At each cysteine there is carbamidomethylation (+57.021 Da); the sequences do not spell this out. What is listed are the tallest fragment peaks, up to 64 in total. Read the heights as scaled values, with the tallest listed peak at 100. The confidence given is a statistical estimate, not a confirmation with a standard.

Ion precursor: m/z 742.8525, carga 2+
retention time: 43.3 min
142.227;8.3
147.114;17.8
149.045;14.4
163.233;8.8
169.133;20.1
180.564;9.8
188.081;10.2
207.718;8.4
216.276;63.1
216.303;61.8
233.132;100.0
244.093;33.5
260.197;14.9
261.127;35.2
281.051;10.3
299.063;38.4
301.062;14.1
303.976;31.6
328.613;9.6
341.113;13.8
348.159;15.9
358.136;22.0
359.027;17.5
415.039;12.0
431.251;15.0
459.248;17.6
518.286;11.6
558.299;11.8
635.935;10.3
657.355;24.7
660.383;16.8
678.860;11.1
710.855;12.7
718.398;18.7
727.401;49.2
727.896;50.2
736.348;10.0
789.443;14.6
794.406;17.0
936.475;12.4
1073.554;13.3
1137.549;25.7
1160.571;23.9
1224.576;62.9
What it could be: {"M[Oxidation]ISSNM[Oxidation]ASLEEIK": 0.99}
Formula: C60H105N15O24S2
Calculated mass: 1483.6898 Da
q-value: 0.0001
Species: Danio rerio
Order taken from the database: M1-I2, S4-N5, S8-L9
Fragment ions:
* 147.114 = y(1)+
* 233.132 = a(2)+
* 260.197 = y(2)+
* 261.127 = b(2)+
* 348.159 = b(3)+
* 518.286 = y(4)+
* 710.855 = prec-CH4SO++
* 718.398 = y(6)+
* 789.443 = y(7)+
* 936.475 = y(8)+
* 1073.554 = y(10)-CH4SO+
* 1137.549 = y(10)+
* 1224.576 = y(11)+

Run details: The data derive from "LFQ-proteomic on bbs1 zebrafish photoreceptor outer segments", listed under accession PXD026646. Source species: Danio rerio. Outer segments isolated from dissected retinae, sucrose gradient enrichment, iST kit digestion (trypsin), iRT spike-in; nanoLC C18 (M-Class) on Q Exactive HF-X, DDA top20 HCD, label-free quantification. Sample conditions: material: photoreceptor outer segments (retina); genotype: bbs1 knockout; time: adult, 5 months; extract: sucrose gradient enriched outer segments. The protease used was trypsin. MS2 fragmentation method: HCD.